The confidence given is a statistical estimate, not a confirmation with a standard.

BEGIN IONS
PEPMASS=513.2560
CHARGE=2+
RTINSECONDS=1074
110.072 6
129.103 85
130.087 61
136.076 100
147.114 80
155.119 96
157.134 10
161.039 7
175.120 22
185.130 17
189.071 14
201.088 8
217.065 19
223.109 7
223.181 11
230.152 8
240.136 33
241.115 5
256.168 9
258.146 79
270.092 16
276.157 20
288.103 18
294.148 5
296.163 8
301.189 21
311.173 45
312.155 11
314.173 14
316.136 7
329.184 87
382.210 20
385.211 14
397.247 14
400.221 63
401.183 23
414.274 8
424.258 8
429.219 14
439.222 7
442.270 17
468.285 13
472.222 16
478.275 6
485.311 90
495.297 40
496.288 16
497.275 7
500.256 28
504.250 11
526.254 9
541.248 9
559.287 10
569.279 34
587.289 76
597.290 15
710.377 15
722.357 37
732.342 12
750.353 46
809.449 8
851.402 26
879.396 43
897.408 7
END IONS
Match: M(+15.99)S(-18.01)VLASYEK
Certainty: 90%
Not ruled out: none
Mods: oxidation on M1 and dehydration on S2
Molecular formula: C45H72N10O15S
Calculated monoisotopic mass: 1024.4899 Da
Share of listed intensity explained: 52%
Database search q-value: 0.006
Taxon: Homo sapiens
Neutral mass: 1024.497 Da
Residues the ladder does not order: M1-S2
Fragment matches: 147.114 -> y(1); 276.157 -> y(2); 439.222 -> y(3); 526.254 -> y(4); 597.290 -> y(5); 710.377 -> y(6); 809.449 -> y(7); 217.065 -> b(2); 316.136 -> b(3); 429.219 -> b(4); 500.256 -> b(5); 587.289 -> b(6); 750.353 -> b(7); 879.396 -> b(8); 129.103 -> y(1)-H2O; 130.087 -> y(1)-NH3; 258.146 -> y(2)-H2O; 569.279 -> b(6)-H2O; 732.342 -> b(7)-H2O; 189.071 -> a(2); 722.357 -> a(7); 851.402 -> a(8); 504.250 -> prec-H2O++; 157.134 -> int(LA-CO); 185.130 -> int(LA); 136.076 -> immonium Y

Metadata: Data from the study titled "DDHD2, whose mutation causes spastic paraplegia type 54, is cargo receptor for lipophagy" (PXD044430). Organism(s): Homo sapiens. Sample details: strain: 293T; material: cell lysate; genotype: FLAG-DDHD2 overexpression; treatment: oleic acid; extract: anti-FLAG immunoprecipitation. The enzyme used for digestion was trypsin. Fragmentation: HCD; instrument: Orbitrap Fusion Lumos.